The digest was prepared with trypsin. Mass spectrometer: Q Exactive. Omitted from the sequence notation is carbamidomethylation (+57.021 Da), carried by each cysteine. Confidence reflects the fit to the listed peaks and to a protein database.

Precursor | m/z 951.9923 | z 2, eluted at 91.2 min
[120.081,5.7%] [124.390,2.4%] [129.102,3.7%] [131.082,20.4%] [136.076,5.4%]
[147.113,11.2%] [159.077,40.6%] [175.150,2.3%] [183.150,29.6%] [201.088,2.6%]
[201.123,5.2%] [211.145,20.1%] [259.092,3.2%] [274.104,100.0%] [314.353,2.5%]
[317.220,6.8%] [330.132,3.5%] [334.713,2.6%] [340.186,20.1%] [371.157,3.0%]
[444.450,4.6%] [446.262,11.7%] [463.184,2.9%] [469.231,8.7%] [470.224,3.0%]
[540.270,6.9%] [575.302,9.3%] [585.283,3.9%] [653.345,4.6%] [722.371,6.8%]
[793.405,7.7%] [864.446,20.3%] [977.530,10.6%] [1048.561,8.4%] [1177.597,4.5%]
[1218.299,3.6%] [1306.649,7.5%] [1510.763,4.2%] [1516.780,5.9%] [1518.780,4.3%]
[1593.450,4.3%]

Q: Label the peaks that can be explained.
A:
| m/z | ion |
|---|---|
| 147.113 | y1 +K |
| 317.220 | y3 +GI |
| 446.262 | y4 +E |
| 575.302 | y5 +E |
| 722.371 | y6 +F |
| 793.405 | y7 +A |
| 864.446 | y8 +A |
| 977.530 | y9 +L |
| 1048.561 | y10 +A |
| 1177.597 | y11 +E |
| 1306.649 | y12 +E |
| 1516.780 | y14 +PL |
| 159.077 | b2 +SA |
| 274.104 | b3 +D |
| 129.102 | y1-18 |
| 131.082 | a2 |
| 183.150 | internal LP-28 |
| 201.088 | internal EA |
| 211.145 | internal LP |
| 259.092 | internal EE |
| 330.132 | internal EEA |
| 340.186 | internal PLE |
| 463.184 | internal FEEG |
| 469.231 | internal PLEE |
| 653.345 | internal PLEEAL |
| 120.081 | imm F |

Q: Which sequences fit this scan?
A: SADLPLEEALAAFEEGIK
Probability correct: 99%
Other contenders: none found

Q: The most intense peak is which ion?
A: The peak at m/z 274.104 belongs to b3, i.e. the first 3 residues (SAD), charge 1+.

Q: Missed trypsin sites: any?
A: No.

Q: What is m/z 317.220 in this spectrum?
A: Identity of m/z 317.220: y3 - the last 3 residues (GIK), charge 1+.